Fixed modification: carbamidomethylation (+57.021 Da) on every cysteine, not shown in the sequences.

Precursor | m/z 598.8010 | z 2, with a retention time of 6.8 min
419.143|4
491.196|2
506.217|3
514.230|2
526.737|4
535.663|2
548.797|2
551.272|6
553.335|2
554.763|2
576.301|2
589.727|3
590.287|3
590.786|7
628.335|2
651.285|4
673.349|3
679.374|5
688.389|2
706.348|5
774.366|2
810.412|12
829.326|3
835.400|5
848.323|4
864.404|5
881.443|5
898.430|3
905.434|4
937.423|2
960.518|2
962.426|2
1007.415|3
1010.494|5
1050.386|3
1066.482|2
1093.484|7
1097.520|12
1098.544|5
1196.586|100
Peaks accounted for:
551.272: y5
590.287: parent-NH3++
679.374: y6
810.412: y7
881.443: y8
1010.494: y9
1097.520: y10
1196.586: parent
Peptide: VSEAMKPGYSK - confident, 99%
Mods: none | Precursor error: -2.7 ppm | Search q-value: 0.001

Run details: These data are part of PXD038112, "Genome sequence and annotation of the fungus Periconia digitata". Taxonomy: Periconia digitata. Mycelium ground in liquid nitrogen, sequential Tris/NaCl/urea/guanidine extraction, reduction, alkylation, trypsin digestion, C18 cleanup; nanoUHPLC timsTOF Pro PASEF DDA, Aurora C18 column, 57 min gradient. Proteins were digested with trypsin. Note that the instrument was timsTOF Pro.